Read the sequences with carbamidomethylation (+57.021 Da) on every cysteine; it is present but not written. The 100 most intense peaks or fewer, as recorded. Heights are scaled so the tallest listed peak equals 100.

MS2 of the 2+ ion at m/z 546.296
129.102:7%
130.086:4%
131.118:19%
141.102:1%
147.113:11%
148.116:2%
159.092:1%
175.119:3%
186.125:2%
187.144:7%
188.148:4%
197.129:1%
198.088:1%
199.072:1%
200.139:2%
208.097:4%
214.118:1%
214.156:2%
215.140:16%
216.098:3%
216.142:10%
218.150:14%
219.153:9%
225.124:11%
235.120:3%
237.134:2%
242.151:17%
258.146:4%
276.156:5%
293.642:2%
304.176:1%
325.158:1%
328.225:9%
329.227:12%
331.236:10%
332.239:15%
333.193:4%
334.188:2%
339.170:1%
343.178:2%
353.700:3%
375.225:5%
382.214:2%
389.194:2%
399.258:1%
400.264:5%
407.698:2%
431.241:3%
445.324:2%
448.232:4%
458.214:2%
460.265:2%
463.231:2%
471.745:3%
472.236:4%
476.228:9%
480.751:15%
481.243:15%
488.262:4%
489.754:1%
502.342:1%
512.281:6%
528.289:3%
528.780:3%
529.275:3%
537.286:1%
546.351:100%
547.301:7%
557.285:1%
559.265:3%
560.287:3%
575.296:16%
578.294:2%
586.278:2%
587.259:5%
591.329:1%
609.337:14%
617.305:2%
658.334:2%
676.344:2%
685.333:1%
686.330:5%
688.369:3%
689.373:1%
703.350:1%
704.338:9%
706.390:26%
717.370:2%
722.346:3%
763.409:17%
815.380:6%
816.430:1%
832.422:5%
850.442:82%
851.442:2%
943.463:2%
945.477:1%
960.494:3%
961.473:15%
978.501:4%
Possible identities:
* IQSGPPHVEK	99%
Mods: none; Formula: C48H78N14O15; Calculated mass: 1090.5771 Da; Intensity explained: 45%; Bonds covered: 9 of 9; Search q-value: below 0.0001; Protein match: 5-oxoprolinase (Oplah, Q8K010); Location: 652-661; Protein's organism: Mus musculus; Precursor neutral mass: 1090.577 Da; Order not shown by the fragments: none
Annotation:
y1+ 147.11
y2+ 276.16
y3+ 375.23
y4+ 512.28
y5+ 609.34
y6+ 706.39
y6++ 353.70
y7+ 763.41
y7++ 382.21
y8+ 850.44
y9+ 978.50
y9++ 489.75
b2+ 242.15
b7+ 717.37
b8+ 816.43
b9+ 945.48
y1-H2O+ 129.10
y1-NH3+ 130.09
y2-H2O+ 258.15
y5-H2O+ 591.33
y9-H2O+ 960.49
y9-NH3+ 961.47
y9-H2O++ 480.75
y9-NH3++ 481.24
b2-NH3+ 225.12
a2+ 214.16
a7+ 689.37
parent-H2O++ 537.29
internal QS-H2O 198.09
internal QS 216.10
internal PH 235.12
internal HV 237.13
internal PHV 334.19
internal SGPP 339.17
internal GPPH 389.19
internal PPHV 431.24
internal PHVE 463.23
internal PPHVE 560.29
y1+ isotope 148.12
y8+ isotope 851.44

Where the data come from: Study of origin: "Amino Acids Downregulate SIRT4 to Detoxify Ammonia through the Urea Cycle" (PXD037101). Source organism: Mus musculus. Recorded for this sample: material: liver; extract: carbamyl-lysine peptide immunoenrichment. Protein cleavage by trypsin. The mass spectrometer used was Orbitrap Fusion Lumos, with HCD as the fragmentation method.